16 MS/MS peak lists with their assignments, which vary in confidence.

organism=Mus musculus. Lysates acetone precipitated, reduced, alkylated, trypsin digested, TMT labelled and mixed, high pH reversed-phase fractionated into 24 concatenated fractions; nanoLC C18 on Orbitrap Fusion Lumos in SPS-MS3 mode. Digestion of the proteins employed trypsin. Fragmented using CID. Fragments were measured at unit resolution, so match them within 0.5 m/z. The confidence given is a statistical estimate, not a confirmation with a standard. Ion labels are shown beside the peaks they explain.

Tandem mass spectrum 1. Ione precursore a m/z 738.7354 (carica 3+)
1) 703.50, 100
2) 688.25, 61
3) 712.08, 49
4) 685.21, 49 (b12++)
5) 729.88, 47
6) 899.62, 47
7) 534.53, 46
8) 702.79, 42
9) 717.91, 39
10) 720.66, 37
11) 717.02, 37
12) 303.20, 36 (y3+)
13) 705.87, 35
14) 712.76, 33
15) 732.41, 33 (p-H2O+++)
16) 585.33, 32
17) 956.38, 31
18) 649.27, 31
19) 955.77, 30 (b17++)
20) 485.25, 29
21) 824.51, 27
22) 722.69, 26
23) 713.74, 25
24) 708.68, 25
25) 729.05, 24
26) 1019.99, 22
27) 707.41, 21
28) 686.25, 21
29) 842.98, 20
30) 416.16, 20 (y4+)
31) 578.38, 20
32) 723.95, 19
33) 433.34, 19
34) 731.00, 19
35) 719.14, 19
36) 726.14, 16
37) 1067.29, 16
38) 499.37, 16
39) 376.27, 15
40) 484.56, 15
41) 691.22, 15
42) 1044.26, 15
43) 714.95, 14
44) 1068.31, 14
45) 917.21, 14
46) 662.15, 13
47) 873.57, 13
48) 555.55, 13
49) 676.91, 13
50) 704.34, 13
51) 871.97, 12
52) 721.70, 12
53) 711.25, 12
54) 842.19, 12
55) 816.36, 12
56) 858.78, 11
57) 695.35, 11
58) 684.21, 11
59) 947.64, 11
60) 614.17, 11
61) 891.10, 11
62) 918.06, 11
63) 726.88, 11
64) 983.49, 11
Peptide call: [+229.1629]-GSAQPQAVVSSQNEALLGAR picked at isotope +2 (outside chance, 35%)
Observed mass: 2213.184 Da (M+2 peak)

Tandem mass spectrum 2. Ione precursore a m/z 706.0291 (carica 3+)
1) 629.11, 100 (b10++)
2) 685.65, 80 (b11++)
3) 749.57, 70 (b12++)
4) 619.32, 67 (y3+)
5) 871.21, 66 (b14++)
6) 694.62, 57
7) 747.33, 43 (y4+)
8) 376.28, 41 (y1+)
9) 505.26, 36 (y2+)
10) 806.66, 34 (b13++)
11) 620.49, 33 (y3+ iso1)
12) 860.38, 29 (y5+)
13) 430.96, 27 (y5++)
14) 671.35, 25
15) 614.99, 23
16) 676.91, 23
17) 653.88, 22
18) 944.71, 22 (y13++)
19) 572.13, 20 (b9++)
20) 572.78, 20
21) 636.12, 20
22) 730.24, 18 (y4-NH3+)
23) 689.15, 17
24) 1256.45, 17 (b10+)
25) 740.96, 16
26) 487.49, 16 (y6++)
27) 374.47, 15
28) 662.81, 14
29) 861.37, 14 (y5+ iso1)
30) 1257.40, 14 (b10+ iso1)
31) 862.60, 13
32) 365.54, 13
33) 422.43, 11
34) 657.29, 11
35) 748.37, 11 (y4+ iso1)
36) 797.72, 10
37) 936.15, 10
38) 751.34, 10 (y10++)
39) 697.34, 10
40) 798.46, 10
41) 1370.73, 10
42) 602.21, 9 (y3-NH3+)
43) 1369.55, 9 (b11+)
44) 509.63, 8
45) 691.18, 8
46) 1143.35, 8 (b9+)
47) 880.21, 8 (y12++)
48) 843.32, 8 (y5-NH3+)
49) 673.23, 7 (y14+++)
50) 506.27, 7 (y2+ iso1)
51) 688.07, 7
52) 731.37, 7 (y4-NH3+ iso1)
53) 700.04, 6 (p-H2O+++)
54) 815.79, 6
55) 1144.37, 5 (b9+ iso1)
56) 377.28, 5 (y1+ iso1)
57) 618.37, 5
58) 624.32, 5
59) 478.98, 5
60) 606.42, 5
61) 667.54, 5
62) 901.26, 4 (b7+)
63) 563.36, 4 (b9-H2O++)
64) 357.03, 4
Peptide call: VEEEEERNQILQNEK[+229.1629] (secure, 99%)
Matched intensity: 68%; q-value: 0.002; Observed mass: 2115.065 Da

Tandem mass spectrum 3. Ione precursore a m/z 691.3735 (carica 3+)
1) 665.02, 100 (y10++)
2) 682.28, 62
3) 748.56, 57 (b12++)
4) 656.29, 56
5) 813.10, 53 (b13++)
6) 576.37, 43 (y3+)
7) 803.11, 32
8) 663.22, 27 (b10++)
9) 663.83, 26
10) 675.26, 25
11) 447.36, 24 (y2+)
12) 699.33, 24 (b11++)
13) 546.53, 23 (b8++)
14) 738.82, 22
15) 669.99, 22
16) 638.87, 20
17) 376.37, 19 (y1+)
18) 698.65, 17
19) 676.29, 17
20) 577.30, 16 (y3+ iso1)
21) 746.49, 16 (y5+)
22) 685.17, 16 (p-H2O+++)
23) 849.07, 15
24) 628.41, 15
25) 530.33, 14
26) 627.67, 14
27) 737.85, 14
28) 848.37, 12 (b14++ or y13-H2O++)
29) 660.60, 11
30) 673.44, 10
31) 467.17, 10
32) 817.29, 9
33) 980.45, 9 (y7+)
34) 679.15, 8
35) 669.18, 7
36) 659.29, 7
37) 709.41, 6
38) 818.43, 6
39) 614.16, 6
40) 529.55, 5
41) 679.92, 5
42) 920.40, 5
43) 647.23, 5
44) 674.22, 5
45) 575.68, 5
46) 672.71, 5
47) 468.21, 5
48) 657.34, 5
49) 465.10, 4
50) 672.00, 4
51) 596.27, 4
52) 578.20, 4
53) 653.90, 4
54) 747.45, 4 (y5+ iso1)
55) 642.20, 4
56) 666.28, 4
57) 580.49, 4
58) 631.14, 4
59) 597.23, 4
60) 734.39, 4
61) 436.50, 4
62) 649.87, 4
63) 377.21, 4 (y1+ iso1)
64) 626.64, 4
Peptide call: [+229.1629]-GAFHTQGYYAAVEAK[+229.1629] picked at isotope +1 (secure, 99%)
Matched intensity: 45%; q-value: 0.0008; Observed mass: 2071.099 Da (M+1 peak)

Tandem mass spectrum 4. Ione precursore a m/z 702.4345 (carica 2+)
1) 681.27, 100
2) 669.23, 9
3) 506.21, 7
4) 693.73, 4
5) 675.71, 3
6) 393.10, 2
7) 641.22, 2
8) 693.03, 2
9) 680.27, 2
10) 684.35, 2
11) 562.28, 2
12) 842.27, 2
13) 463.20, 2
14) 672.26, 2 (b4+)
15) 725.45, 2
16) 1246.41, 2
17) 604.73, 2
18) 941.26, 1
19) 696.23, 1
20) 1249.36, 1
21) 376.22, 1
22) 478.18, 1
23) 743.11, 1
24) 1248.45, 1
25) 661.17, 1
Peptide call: [+229.1629]-SLNQAVVSK[+229.1629] (probable, 85%)
Matched intensity: 1%; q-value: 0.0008; Observed mass: 1402.854 Da; Specificity: one end was not made by the enzyme

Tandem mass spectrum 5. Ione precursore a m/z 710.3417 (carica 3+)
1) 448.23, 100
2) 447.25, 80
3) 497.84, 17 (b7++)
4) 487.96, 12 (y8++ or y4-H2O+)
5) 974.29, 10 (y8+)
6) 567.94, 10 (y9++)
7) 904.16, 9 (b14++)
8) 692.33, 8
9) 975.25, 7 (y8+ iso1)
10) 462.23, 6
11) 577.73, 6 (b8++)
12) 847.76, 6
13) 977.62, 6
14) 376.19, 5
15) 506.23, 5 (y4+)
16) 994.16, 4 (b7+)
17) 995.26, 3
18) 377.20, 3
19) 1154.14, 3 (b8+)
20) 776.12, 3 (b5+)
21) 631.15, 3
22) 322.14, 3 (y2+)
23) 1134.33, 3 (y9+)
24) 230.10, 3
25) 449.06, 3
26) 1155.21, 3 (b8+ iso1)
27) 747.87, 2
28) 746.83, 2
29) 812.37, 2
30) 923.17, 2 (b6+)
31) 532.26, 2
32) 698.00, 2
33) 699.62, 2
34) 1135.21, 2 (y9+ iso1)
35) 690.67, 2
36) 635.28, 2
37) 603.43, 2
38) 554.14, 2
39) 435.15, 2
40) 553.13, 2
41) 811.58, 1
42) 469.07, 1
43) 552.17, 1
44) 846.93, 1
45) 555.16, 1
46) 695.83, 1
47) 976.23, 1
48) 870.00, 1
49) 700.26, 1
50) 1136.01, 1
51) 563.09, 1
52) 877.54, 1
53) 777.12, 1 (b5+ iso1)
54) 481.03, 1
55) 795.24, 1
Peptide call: [+229.1629]-AC[+57.0215]GEEFAC[+57.0215]PELEALFR picked at isotope +1 (probable, 90%)
Matched intensity: 28%; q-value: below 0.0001; Observed mass: 2128.003 Da (M+1 peak)

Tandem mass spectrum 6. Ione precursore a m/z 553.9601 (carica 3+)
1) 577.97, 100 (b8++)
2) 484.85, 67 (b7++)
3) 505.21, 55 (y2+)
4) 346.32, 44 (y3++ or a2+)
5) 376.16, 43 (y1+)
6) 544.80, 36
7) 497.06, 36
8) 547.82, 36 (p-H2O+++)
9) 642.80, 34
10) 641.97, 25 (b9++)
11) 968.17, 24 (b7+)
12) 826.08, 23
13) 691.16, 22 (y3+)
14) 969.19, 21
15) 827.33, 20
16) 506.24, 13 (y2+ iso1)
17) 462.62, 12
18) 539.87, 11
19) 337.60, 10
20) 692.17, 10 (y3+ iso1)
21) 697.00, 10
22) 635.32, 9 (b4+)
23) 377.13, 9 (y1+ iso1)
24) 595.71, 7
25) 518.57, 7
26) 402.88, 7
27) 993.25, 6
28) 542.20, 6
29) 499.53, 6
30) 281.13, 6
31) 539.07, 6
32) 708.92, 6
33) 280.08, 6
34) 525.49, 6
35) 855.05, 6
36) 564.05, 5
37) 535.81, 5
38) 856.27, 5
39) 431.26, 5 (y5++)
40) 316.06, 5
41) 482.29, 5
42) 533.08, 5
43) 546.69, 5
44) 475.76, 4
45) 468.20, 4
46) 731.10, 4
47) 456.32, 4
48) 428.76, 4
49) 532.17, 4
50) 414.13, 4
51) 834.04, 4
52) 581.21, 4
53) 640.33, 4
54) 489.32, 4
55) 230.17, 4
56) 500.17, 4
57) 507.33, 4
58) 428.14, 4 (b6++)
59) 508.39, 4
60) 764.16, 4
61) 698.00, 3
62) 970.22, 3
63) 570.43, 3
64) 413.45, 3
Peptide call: [+229.1629]-GSTC[+57.0215]YGLWEK[+229.1629] picked at isotope +1 (secure, 99%)
Matched intensity: 54%; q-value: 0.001; Observed mass: 1658.858 Da (M+1 peak)

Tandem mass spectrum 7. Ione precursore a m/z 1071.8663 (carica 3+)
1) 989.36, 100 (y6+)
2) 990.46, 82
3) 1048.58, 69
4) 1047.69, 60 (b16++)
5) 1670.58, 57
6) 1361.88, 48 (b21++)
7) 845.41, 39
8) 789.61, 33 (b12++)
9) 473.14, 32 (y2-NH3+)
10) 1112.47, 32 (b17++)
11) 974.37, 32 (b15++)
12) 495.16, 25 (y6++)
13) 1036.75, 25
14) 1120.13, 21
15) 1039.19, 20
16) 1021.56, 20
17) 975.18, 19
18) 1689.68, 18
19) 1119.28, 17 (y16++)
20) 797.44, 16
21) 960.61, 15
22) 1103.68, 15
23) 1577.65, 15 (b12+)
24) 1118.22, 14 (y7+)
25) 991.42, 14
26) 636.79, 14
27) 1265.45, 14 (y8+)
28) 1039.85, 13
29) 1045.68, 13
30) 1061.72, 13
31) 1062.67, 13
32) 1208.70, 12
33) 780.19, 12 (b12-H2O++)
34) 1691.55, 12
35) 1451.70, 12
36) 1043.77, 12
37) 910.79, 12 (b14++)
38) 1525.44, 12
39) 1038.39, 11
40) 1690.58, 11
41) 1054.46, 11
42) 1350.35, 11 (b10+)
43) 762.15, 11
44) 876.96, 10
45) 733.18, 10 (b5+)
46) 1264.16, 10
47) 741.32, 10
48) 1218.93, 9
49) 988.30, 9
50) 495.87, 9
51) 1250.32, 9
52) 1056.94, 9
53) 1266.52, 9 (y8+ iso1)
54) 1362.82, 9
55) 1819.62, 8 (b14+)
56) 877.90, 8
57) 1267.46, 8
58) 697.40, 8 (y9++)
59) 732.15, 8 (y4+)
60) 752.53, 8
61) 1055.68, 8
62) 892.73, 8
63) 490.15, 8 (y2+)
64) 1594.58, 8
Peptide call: [+229.1629]-MN[+0.9840]GVTLESC[+57.0215]QNIIEQFEPC[+57.0215]LENK[+229.1629] picked at isotope +1 (favoured, 70%) / [+229.1629]-MNGVTLESC[+57.0215]QN[+0.9840]IIEQFEPC[+57.0215]LENK[+229.1629] picked at isotope +1 (outside chance, 10%) / [+229.1629]-MNGVTLESC[+57.0215]Q[+0.9840]NIIEQFEPC[+57.0215]LENK[+229.1629] picked at isotope +1 (outside chance, 5%)
Observed mass: 3212.577 Da (M+1 peak)

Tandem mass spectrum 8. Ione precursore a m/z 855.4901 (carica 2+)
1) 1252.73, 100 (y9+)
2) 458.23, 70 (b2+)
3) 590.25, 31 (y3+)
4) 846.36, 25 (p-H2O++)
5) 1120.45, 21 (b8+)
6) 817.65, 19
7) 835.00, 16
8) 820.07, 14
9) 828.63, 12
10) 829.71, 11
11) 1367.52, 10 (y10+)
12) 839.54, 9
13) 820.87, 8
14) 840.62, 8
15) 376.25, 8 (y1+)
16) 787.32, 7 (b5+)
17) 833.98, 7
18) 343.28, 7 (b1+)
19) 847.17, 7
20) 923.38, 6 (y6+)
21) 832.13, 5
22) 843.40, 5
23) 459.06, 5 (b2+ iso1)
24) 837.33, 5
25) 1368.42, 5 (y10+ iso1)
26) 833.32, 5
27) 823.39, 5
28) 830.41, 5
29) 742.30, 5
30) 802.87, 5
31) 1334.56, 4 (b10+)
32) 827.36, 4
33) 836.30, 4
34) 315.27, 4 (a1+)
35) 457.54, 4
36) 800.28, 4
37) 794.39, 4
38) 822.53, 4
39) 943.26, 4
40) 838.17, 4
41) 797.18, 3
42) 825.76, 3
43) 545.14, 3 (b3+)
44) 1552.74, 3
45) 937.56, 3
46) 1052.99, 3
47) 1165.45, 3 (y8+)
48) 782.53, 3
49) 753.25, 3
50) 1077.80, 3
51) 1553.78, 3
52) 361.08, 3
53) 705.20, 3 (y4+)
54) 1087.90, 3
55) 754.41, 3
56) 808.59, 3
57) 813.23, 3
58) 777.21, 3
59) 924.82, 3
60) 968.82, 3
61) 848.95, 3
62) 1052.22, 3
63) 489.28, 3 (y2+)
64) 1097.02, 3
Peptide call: [+229.1629]-LN[+0.9840]SIEFADTIK[+229.1629] (secure, 99%)
Matched intensity: 57%; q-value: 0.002; Observed mass: 1708.966 Da

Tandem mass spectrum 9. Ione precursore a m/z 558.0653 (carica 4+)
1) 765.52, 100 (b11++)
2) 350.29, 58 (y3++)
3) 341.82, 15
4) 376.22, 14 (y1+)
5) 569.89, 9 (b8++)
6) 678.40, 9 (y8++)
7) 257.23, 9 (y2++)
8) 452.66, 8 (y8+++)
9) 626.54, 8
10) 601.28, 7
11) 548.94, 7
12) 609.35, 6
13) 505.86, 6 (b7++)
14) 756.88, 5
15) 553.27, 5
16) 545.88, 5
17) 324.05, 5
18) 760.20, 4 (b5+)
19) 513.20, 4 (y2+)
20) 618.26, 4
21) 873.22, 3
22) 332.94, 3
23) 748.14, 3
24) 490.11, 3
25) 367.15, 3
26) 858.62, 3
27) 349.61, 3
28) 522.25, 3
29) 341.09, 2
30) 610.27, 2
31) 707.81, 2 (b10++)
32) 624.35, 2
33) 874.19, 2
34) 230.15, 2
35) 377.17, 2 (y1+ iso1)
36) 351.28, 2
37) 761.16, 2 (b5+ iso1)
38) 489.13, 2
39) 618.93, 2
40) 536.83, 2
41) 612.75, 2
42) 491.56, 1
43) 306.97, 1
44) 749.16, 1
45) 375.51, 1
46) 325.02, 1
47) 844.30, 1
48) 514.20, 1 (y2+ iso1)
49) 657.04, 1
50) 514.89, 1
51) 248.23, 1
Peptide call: [+229.1629]-IVFGNIHQIYDWHK[+229.1629] picked at isotope +1 (secure, 99%)
Matched intensity: 65%; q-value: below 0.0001; Observed mass: 2228.232 Da (M+1 peak)

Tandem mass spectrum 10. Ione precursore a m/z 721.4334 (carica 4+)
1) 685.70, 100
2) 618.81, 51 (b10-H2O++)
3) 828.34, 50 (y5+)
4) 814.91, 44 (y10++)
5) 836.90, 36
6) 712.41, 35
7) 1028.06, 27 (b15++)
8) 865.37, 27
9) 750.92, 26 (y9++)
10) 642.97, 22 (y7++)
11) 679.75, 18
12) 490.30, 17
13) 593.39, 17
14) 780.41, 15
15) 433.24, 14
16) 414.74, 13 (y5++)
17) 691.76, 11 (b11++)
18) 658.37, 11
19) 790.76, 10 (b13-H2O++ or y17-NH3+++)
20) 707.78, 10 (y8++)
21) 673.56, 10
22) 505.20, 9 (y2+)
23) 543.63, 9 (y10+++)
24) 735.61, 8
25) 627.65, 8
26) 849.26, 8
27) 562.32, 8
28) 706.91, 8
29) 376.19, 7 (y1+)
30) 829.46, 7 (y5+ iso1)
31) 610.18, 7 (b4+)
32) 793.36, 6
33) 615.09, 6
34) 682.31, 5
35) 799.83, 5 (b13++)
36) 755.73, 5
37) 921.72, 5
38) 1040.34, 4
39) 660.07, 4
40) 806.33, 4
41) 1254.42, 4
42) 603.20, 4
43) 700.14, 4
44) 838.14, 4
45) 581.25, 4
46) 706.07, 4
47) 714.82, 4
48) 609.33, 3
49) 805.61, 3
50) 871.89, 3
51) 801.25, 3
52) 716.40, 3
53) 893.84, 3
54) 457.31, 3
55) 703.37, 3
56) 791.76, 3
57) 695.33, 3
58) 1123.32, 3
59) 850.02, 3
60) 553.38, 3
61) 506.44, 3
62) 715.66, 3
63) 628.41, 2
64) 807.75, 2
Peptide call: [+229.1629]-IGPILDN[+0.9840]STLQSEVK[+229.1629]PILEK[+229.1629] (probable, 90%)
Matched intensity: 40%; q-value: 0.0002; Observed mass: 2881.704 Da

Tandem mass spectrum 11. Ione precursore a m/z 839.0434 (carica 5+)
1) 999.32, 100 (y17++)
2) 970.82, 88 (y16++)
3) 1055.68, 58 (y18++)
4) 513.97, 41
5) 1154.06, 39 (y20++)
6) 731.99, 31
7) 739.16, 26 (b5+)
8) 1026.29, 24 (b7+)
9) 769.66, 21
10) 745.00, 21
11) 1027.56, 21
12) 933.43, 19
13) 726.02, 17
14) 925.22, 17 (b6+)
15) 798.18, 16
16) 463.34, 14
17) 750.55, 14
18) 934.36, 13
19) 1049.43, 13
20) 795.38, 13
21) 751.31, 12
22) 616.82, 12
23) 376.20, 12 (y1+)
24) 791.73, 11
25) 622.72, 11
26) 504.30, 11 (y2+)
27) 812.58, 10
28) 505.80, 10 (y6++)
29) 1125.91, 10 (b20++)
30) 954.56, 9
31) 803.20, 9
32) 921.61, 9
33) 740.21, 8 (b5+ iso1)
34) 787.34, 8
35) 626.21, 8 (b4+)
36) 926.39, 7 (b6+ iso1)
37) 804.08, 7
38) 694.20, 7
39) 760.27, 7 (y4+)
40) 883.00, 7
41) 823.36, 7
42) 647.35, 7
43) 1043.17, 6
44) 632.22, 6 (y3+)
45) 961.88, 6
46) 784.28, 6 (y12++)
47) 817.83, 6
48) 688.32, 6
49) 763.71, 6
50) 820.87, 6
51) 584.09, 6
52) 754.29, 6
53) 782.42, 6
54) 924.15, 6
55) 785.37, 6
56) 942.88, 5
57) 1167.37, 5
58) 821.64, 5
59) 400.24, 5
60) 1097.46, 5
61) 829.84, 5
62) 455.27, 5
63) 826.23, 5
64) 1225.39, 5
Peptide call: [+229.1629]-AVPEIWTPAGQQSSTTPVLGPSSTANSITASYQQQK[+229.1629] picked at isotope +2 (probable, 90%)
Matched intensity: 47%; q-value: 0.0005; Observed mass: 4190.181 Da (M+2 peak)

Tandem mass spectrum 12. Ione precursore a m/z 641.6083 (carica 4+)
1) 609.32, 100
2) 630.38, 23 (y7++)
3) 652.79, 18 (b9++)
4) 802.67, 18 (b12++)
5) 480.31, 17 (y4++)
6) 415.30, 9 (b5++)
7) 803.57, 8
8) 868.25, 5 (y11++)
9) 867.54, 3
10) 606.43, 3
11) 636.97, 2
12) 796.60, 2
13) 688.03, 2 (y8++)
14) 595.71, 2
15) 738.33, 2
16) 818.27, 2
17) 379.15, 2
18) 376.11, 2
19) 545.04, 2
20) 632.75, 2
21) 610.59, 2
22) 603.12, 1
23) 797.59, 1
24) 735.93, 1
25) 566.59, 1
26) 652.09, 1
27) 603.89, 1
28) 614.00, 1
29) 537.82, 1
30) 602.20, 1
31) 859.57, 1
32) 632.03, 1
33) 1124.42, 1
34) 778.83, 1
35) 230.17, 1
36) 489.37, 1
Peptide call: [+229.1629]-DRVNDVC[+57.0215]TN[+0.9840]GQDLIK[+229.1629]K[+229.1629] (probable, 95%)
Matched intensity: 38%; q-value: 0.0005; Observed mass: 2562.404 Da

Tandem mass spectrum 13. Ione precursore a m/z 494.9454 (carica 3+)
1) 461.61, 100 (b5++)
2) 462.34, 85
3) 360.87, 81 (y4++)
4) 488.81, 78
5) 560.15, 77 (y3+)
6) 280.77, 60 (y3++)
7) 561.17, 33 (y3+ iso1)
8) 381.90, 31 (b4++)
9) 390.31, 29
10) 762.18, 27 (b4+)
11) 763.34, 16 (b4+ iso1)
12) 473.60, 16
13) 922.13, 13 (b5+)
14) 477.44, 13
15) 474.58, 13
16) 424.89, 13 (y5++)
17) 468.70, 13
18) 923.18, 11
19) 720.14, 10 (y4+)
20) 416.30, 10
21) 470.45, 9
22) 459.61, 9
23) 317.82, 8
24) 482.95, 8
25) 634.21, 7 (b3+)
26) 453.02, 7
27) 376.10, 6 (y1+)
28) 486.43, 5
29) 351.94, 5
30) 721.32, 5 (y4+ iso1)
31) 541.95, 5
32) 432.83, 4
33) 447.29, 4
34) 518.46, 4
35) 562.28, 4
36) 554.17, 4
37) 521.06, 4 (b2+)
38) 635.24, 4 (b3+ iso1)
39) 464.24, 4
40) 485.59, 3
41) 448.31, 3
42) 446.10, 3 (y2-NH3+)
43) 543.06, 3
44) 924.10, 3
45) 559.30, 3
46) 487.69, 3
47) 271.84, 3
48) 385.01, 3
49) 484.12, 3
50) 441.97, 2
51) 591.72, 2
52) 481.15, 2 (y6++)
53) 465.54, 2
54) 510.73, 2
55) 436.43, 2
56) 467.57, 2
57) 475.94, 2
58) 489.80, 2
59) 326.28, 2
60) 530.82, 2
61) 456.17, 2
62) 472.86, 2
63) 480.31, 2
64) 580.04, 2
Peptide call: [+229.1629]-QYLQC[+57.0215]PSK[+229.1629] picked at isotope +1 (probable, 95%)
Matched intensity: 55%; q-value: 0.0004; Observed mass: 1481.814 Da (M+1 peak)

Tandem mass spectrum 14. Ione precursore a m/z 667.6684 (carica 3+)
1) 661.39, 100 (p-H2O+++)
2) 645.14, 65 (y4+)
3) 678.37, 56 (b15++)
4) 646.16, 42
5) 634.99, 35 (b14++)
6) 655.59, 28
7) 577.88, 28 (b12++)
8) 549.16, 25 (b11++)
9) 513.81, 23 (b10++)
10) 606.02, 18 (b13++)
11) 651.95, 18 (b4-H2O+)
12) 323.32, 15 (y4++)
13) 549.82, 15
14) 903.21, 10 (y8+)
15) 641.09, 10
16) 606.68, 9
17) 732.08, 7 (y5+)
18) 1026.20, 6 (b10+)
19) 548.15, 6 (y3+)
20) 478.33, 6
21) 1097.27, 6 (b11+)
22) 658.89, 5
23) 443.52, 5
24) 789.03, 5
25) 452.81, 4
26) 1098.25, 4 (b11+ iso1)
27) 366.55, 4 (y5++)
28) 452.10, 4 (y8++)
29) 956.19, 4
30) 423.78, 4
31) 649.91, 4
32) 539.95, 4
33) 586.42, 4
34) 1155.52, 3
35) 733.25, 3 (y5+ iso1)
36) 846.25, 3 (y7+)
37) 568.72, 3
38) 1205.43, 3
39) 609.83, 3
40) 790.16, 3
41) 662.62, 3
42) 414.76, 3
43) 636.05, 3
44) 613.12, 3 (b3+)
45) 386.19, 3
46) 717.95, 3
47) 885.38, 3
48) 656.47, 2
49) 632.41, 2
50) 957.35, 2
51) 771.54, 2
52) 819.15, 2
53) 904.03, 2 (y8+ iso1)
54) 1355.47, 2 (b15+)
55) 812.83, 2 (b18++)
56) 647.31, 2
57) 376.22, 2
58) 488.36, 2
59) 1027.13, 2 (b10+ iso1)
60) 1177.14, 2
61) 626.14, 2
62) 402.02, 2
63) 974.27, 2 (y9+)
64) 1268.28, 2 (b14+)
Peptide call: [+229.1629]-YYGGGGGGGAAGGGSPGDK[+229.1629] picked at isotope +1 (secure, 99%)
Matched intensity: 69%; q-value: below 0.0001; Observed mass: 1999.983 Da (M+1 peak)

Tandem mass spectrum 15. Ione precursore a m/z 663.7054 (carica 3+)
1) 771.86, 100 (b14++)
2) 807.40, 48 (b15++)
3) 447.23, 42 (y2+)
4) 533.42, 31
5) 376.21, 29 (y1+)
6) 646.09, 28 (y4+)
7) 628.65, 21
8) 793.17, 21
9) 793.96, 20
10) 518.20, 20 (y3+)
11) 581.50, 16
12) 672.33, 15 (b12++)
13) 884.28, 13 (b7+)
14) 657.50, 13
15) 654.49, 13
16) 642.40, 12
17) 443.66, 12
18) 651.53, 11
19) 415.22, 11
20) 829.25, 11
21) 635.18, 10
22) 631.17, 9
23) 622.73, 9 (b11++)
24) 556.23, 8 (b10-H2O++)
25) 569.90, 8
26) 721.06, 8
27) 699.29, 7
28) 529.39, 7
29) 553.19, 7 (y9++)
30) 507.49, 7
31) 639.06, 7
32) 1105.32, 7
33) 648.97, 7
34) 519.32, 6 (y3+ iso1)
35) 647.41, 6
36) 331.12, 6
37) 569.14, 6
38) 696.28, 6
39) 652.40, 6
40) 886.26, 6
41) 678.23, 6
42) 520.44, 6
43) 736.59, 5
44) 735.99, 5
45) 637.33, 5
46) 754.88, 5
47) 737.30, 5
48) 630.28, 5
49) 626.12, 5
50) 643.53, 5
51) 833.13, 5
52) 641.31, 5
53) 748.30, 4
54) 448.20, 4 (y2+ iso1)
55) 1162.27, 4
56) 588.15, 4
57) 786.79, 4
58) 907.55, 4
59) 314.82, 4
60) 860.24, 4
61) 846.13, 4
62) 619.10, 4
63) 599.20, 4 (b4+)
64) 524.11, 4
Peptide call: [+229.1629]-AVAQGN[+0.9840]LSSADVQAAK[+229.1629] (favoured, 80%) / [+229.1629]-AVAQ[+0.9840]GNLSSADVQAAK[+229.1629] (outside chance, 15%)
Positional isomers that this scan does not fully resolve.
Observed mass: 1988.094 Da

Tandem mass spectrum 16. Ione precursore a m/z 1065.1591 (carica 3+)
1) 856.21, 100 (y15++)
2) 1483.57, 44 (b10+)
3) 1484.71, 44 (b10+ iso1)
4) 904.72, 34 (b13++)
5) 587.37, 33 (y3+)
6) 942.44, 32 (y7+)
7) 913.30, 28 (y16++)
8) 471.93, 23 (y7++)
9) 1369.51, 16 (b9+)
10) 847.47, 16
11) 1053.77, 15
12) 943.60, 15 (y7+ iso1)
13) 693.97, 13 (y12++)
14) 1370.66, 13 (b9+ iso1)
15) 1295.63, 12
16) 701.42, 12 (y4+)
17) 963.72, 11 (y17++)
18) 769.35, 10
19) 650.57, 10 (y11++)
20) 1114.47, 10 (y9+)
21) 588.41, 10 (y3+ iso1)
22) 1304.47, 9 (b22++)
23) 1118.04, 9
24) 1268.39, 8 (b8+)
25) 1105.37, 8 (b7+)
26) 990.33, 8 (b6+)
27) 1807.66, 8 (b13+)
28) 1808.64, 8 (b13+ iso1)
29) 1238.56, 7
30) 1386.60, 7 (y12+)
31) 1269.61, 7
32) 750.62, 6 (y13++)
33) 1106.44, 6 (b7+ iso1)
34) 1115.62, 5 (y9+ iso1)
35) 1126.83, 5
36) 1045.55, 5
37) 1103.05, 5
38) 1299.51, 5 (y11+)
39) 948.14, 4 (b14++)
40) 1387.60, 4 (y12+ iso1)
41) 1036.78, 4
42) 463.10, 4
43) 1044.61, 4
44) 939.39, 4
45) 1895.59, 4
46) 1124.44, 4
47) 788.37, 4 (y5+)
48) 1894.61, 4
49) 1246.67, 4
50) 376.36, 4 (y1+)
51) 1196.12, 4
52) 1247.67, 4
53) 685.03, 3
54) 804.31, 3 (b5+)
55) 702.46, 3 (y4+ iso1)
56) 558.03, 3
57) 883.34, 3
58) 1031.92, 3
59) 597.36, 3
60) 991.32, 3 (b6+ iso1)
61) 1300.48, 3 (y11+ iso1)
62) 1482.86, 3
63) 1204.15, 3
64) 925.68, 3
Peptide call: [+229.1629]-N[+0.9840]DQDTWDYTNPNLSGQGDPGSNPNK[+229.1629] (probable, 90%) / [+229.1629]-NDQ[+0.9840]DTWDYTNPNLSGQGDPGSNPNK[+229.1629] (outside chance, 5%)
Positional isomers that this scan does not fully resolve.
Matched intensity: 78%; Observed mass: 3192.455 Da